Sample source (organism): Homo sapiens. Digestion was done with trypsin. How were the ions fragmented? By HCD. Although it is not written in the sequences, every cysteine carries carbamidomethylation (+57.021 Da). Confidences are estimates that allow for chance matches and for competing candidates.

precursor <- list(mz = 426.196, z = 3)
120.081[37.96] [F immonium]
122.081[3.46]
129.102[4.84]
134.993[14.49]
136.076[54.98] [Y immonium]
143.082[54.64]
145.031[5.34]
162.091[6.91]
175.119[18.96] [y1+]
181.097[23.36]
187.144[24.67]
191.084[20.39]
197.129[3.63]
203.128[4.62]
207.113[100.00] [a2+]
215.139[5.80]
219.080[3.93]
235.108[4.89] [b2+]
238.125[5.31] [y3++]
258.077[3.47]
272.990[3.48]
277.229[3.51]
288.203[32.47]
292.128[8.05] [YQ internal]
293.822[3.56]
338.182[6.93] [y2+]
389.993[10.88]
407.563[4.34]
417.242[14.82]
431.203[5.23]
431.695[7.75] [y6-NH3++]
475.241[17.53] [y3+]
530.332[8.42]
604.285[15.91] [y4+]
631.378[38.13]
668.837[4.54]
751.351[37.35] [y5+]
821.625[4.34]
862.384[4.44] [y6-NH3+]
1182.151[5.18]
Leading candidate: SFYQFQ[+0.9840]HYR (prob. 99%)
Formula: C61H77N15O16
Protein: Exosome RNA helicase MTR4 (MTREX, P42285)
Species: Homo sapiens
Precursor neutral mass: 1275.566 Da